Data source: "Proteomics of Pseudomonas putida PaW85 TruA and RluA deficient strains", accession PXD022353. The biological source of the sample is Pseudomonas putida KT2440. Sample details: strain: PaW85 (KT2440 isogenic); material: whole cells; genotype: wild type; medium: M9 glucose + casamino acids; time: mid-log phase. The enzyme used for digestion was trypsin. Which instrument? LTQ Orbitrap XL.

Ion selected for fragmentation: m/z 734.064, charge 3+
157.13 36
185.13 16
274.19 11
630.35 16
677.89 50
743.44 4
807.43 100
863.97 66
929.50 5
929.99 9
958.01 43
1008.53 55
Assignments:
- y2 +VR, 274.19
- y6, 630.35
- y7 +L, 743.44
- y12++, 677.89
- y15++ +GSD, 807.43
- y17++ +ML, 929.50
- y18++ +G, 958.01
- y19++ +T, 1008.53
- b2 +AL, 185.13
- a2, 157.13
- y17++ 13C, 929.99
Peptide candidates:
#1 ALTGMLGSDVRENILGVAEVR - 90%
Formula: C93H162N28O31S
Monoisotopic mass: 2199.1682 Da
Share of listed intensity explained: 84%
Backbone bonds with an ion: 8 of 20
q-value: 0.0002
Protein's organism: Pseudomonas putida
Residues whose order the peaks leave open: A1-L2, M5-L6, G7-D9, V10-I14, G16-E19, V20-R21